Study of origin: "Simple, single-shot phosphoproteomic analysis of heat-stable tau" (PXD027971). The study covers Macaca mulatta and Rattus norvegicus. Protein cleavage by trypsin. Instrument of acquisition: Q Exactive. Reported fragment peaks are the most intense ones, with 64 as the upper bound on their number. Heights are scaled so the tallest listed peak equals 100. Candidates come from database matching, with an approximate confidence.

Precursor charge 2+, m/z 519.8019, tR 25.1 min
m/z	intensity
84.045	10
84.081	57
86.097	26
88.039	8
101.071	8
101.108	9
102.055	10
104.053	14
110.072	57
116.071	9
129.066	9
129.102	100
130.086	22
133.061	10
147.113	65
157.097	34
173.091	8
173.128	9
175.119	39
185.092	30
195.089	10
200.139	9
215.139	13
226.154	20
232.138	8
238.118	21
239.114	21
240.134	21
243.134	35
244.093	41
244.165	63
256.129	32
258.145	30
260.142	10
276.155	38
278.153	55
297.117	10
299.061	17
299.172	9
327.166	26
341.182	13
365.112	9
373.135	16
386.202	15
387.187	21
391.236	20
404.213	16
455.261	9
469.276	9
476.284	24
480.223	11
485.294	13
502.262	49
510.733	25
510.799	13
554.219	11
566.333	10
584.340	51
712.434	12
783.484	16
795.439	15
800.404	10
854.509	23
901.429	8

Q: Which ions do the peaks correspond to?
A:
ion	m/z
y1 +K	147.113
y2 +P	244.165
y6	584.340
y7 +K	712.434
y9 +AA	854.509
y10(2+) +P	476.284
b2 +SP	185.092
b3 +A	256.129
b4 +A	327.166
b5 +K	455.261
b9	795.439
y1-H2O	129.102
y1-NH3	130.086
y2-H2O	226.154
y5-H2O	469.276
y6-H2O	566.333
b3-H2O	238.118
a2	157.097
a4	299.172
precursor-H2O(2+)	510.799
int(PAA)	240.134
int(PAAT)	341.182
Imm-K-NH3	84.081
Imm-K	101.108

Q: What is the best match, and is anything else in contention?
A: SPAAKPAATPK (prob. 0.99)

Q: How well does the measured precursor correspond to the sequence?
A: +2.2 ppm, based on a calculated m/z of 519.8007.

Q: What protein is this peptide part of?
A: Srp40 C-terminal domain-containing protein (EGK_20009, G7N101, Macaca mulatta), residues 428 to 438; the same sequence is also encoded elsewhere (other genes: 1).

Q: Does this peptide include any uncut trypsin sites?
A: It has none.